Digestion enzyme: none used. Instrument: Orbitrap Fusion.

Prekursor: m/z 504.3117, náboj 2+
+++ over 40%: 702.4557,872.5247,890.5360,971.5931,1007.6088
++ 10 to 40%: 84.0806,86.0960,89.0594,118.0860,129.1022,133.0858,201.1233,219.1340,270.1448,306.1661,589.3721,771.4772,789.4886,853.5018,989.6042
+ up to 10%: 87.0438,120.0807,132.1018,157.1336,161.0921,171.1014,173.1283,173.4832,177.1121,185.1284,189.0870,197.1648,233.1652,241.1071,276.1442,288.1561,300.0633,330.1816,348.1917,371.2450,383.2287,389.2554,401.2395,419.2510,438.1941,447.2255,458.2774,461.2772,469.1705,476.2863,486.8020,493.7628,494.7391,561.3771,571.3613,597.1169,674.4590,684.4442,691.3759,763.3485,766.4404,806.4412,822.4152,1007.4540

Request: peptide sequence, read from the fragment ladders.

The 2+ precursor ion, m/z 504.3117, has neutral mass 1006.609 Da.

y ladder as read from the C-terminus, with water plus a proton (19.018) as the base:
y1 118.0860: +99.0682 = V
y2 219.1340: +101.0480 = T
y3 306.1661: +87.0321 = S
y4 419.2510: +113.0849 = L/I
y? 766.4404: +347.1894 = an open gap
Final y -> MH+: 241.18 = maybe K + L/I; order not shown

The b-ion series, read from the N-terminus, with a start of 1.007 (one proton):
b? 389.2554: +388.2481 = an open gap
b? 476.2863: +87.0309 = S
b? 589.3721: +113.0858 = L/I
b? 702.4557: +113.0836 = L/I
b? 789.4886: +87.0329 = S
b? 890.5360: +101.0474 = T
The last b ion falls 99.07 short of MH+ minus water, which corresponds to V

b 389.2554 plus y 766.4404 differs from the neutral mass plus two protons by 147.07 = F

These singly charged ions give only part of the sequence: [241.18]FSLLSTV. Any L could be I.

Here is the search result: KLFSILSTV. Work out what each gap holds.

Gap 241.18 -> KL (241.179)
The peptide's calculated mass is 1006.606 Da.

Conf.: 99%
Peak assignments: 1007.6088 [parent], 890.5360 [b8], 872.5247 [b8-H2O], 702.4557 [b6], 86.0960 [Imm-L/I], 589.3721 [b5], 789.4886 [b7], 118.0860 [y1], 219.1340 [y2], 84.0806 [Imm-K-NH3], 771.4772 [b7-H2O], 201.1233 [y2-H2O], 306.1661 [y3], 571.3613 [b5-H2O], 189.0870 [int(ST)], 419.2510 [y4], 330.1816 [int(LFS-H2O)], 476.2863 [b4], 561.3771 [a5], 389.2554 [b3], 120.0807 [Imm-F], 684.4442 [b6-H2O], 348.1917 [int(LFS)], 371.2450 [b3-H2O], 401.2395 [y4-H2O], 288.1561 [y3-H2O], 458.2774 [b4-H2O], 161.0921 [int(ST-CO)], 674.4590 [a6], 461.2772 [int(LFSI)], 766.4404 [y7]